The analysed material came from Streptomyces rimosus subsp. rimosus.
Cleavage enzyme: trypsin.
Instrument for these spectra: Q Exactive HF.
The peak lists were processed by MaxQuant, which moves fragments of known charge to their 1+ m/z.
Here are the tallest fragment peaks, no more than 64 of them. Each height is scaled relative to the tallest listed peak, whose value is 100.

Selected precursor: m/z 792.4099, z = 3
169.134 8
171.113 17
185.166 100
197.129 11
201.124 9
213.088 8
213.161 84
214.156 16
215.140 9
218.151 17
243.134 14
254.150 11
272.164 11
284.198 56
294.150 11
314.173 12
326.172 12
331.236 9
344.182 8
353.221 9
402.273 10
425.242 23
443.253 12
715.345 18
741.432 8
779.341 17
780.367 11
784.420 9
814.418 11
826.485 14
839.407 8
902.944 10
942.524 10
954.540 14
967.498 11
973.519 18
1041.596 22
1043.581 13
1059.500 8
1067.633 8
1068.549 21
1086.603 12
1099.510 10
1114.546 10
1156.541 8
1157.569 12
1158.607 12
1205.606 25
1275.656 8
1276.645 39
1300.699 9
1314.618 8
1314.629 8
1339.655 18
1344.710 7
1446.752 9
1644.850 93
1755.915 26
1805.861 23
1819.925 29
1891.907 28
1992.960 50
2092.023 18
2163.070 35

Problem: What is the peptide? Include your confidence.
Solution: IVAVTSC[+57.0215]PTGIAHTYMAAEALAK
Reliability: almost certain, 99%
Not ruled out: nothing close

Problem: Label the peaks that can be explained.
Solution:
mz,ion
185.166,a2
1644.850,y16
213.161,b2
284.198,b3
1992.960,y19
1276.645,y12
2163.070,y21
1891.907,y18
1205.606,y11
1068.549,y10
2092.023,y20
171.113,internal-VA
218.151,y2
314.173,internal-EAL
967.498,y9
814.418,y16-NH3++
272.164,internal-AVT
254.150,internal-AVT-H2O
402.273,y4
902.944,y17++
1446.752,y14
331.236,y3
201.124,y2-NH3

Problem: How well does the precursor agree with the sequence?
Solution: Compared with the calculated m/z (792.4081), the error amounts to +2.3 ppm.